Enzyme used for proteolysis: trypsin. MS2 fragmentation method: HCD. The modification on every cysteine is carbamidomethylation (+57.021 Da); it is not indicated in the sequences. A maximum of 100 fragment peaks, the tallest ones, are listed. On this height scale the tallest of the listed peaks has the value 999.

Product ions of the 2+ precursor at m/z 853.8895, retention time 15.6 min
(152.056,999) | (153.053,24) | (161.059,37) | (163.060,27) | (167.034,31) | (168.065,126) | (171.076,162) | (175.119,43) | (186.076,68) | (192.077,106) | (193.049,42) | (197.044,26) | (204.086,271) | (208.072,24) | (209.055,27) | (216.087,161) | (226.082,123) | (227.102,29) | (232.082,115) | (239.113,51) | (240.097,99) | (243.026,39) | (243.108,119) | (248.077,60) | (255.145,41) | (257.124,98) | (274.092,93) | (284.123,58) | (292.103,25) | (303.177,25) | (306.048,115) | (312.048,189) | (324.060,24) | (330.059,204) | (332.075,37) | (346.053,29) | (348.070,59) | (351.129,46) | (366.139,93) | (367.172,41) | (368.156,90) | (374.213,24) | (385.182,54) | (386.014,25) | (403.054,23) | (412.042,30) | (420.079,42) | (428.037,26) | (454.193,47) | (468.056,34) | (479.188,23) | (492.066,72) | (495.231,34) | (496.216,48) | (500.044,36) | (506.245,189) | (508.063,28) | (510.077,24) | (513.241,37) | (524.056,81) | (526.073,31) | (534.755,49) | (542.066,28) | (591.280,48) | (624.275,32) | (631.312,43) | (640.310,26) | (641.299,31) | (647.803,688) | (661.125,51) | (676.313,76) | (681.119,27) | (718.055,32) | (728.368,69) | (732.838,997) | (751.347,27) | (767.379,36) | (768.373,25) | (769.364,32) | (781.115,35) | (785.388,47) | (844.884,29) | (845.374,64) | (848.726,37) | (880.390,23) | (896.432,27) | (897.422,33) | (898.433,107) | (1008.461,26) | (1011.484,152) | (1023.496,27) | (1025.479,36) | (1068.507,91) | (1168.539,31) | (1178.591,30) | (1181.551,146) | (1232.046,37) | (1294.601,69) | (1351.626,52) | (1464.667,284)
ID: NQP[+15.9949]GP[+15.9949]P[+15.9949]GP[+15.9949]P[+15.9949]GPP[+15.9949]GSAGAR
Reliability: likely, 75%
Could also be: anything else (long shot, 25%)
Measured neutral mass: 1705.764 Da
Peaks accounted for: 171.076 (P[+15.9949]G internal) | 175.119 (y1) | 226.082 (b2-NH3) | 227.102 (P[+15.9949]P[+15.9949] internal) | 243.108 (b2) | 284.123 (P[+15.9949]GP[+15.9949] internal) | 303.177 (y3) | 374.213 (y4) | 454.193 (P[+15.9949]GP[+15.9949]P[+15.9949]G internal) | 506.245 (y11²⁺) | 534.755 (y12²⁺) | 591.280 (y13²⁺) | 631.312 (y7) | 647.803 (y14²⁺) | 676.313 (y15²⁺) | 728.368 (y8) | 732.838 (y16²⁺) | 767.379 (y9-H2O) | 785.388 (y9) | 844.884 (precursor-H2O²⁺) | 845.374 (precursor-NH3²⁺) | 898.433 (y10) | 1011.484 (y11) | 1068.507 (y12) | 1181.551 (y13) | 1294.601 (y14) | 1351.626 (y15) | 1464.667 (y16)